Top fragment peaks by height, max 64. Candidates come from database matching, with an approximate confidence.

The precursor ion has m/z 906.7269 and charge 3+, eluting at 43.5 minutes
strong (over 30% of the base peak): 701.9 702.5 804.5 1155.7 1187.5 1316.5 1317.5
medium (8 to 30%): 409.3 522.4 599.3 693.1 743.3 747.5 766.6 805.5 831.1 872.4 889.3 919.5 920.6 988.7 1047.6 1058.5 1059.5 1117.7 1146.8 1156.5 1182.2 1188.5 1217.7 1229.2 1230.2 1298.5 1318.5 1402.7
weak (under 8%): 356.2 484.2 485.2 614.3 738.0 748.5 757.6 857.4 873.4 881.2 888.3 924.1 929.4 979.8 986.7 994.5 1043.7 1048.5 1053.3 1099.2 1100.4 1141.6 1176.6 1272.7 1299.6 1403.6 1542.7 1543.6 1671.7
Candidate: AAAAAEEEEGEEEPEEQDGPQLFSR
Est. probability: 0.99
Molecular formula: C112H168N30O49 | Calculated mass: 2717.1576 Da | Precursor mass error: +0.5 ppm | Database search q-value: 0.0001
Fragment matches: 356.2 -> b5 | 409.3 -> y3 | 522.4 -> y4 | 614.3 -> b7 | 693.1 -> y12-18(2+) | 701.9 -> y12(2+) | 743.3 -> b8 | 747.5 -> y6 | 748.5 -> y6 isotope | 766.6 -> y13(2+) | 804.5 -> y7 | 805.5 -> y7 isotope | 831.1 -> y14(2+) | 872.4 -> b9 | 873.4 -> b9 isotope | 919.5 -> y8 | 920.6 -> y8 isotope | 924.1 -> y16(2+) | 929.4 -> b10 | 986.7 -> b19(2+) | 988.7 -> y17(2+) | 1047.6 -> y9 | 1048.5 -> y9 isotope | 1053.3 -> y18(2+) | 1058.5 -> b11 | 1059.5 -> b11 isotope | 1099.2 -> b21(2+) | 1117.7 -> y19(2+) | 1146.8 -> b22-18(2+) | 1155.7 -> b22(2+) | 1176.6 -> y10 | 1182.2 -> y20(2+) | 1187.5 -> b12 | 1188.5 -> b12 isotope | 1217.7 -> y21(2+) | 1229.2 -> b23(2+) | 1272.7 -> b24(2+) | 1298.5 -> b13-18 | 1299.6 -> b13-18 isotope | 1316.5 -> b13 | 1317.5 -> b13 isotope | 1402.7 -> y12 | 1403.6 -> y12 isotope | 1542.7 -> b15 | 1543.6 -> b15 isotope | 1671.7 -> b16

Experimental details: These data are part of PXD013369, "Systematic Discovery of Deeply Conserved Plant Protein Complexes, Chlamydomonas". The sample is from Chlamydomonas reinhardtii. Experimental condition: run type: fraction series; material: whole cells; fraction: 50. The protease used was trypsin. Fragmented by CID. MS2 resolution: low (0.5 m/z tolerance).